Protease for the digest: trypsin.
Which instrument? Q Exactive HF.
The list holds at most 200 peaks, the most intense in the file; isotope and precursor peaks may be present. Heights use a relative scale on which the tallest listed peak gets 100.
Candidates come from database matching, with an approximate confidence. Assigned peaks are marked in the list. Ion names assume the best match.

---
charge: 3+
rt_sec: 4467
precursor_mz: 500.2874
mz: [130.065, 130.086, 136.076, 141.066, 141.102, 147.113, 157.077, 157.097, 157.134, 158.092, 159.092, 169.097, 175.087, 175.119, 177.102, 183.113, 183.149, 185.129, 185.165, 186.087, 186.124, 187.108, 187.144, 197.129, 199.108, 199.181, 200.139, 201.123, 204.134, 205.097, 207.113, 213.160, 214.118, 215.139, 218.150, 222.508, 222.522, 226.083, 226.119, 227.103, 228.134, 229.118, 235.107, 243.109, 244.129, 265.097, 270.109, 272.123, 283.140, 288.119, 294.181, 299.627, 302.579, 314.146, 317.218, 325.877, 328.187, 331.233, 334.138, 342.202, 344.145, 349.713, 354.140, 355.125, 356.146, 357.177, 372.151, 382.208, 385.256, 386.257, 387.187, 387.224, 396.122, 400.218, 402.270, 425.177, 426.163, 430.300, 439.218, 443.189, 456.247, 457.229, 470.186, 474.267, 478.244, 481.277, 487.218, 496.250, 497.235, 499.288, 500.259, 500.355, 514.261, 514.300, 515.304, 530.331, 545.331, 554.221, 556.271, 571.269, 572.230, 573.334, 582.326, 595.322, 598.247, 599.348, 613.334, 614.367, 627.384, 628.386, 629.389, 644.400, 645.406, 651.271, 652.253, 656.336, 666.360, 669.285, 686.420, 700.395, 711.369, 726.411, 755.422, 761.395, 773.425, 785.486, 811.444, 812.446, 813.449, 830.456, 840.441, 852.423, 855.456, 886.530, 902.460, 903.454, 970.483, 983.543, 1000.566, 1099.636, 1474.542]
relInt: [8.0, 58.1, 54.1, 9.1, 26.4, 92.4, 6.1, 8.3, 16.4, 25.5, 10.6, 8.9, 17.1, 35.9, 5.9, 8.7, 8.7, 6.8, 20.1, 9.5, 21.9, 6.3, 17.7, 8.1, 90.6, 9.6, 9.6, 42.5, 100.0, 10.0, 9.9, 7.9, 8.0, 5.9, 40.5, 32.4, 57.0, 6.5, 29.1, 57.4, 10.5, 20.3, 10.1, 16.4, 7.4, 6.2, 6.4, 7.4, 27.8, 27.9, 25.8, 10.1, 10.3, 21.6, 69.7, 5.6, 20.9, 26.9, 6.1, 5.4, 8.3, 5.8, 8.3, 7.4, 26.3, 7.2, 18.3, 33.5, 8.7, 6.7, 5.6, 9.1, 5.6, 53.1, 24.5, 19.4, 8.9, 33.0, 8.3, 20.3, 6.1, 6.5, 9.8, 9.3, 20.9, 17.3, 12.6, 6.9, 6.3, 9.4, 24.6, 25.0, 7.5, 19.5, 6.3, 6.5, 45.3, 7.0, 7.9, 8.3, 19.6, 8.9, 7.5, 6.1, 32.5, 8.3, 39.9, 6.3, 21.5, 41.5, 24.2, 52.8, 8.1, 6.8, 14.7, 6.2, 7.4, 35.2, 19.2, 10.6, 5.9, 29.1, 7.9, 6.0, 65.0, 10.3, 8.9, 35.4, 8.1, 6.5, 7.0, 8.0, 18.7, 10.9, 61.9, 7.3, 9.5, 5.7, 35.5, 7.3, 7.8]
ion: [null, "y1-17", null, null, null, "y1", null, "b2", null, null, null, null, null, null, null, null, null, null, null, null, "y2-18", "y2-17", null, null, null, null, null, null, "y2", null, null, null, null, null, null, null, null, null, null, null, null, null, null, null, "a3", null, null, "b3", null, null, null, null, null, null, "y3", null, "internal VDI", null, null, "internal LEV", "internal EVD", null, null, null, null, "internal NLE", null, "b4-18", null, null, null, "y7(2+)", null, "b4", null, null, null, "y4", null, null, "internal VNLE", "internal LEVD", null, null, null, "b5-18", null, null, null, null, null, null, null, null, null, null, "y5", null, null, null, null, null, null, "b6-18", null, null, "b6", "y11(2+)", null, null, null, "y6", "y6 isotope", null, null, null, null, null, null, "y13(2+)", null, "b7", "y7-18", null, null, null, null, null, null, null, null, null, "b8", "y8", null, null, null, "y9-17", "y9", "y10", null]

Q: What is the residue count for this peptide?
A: Residue count: 14.

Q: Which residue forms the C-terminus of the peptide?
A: That is lysine (K).

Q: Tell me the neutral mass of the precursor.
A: Using (m/z − 1.00728) × 3, the mass is 1497.840 Da.

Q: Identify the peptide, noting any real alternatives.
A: {"VGDKVNLEVDILGK": "almost certain"}

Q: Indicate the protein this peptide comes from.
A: Riboflavin synthase (KK1_033962, A0A151RPS1), residues 243 to 256.